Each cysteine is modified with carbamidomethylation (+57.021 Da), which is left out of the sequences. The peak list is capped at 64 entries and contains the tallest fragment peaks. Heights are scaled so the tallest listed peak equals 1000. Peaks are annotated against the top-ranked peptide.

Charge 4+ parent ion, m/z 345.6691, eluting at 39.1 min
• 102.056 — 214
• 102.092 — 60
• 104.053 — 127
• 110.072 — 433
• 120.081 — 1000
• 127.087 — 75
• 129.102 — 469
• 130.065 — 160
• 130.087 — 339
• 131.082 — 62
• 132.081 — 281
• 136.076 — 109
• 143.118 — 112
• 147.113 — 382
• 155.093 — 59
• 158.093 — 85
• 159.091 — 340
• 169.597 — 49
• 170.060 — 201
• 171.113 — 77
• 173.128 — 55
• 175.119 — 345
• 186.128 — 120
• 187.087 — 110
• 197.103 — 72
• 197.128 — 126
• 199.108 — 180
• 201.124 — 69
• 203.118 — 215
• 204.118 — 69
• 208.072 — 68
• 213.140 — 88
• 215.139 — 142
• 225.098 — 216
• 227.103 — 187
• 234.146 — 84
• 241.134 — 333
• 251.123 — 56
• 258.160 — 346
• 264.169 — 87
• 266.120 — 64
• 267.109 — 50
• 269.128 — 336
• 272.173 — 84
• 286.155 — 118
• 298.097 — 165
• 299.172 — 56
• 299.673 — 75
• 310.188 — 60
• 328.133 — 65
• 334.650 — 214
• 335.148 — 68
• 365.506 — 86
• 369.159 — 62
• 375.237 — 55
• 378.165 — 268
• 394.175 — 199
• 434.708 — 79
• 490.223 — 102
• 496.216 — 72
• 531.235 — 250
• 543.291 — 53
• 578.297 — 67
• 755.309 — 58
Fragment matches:
102.056  immonium E
110.072  immonium H
129.102  y(1)-H2O+
130.087  y(1)-NH3+
147.113  y(1)+
159.091  immonium W
234.146  y(2)+
258.160  a(2)+
266.120  y(4)++
286.155  b(2)+
334.650  y(5)++
365.506  y(9)+++
369.159  y(6)-H2O++
378.165  y(6)++
394.175  y(3)+
434.708  y(7)++
490.223  y(8)-H2O++
531.235  y(4)+
Plausible peptides:
1. WVPEISHHCSK, confident
PTMs: only the fixed ones
Monoisotopic mass: 1378.6452 Da
Error: +1.5 ppm
Share of listed intensity explained: 39%
Protein: Cell division control protein 42 homolog (cdc-42, Q05062)
Taxon: Caenorhabditis elegans
Order not shown by the fragments: W1-V2, P3-E4

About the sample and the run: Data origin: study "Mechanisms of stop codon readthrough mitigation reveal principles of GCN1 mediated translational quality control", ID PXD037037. The study's record names Caenorhabditis elegans and Homo sapiens. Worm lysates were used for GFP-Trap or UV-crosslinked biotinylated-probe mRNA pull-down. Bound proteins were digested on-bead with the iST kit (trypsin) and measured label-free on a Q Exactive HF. Enzymatic digestion was performed using trypsin. The measurements used Q Exactive HF as the mass spectrometer and HCD for fragmentation.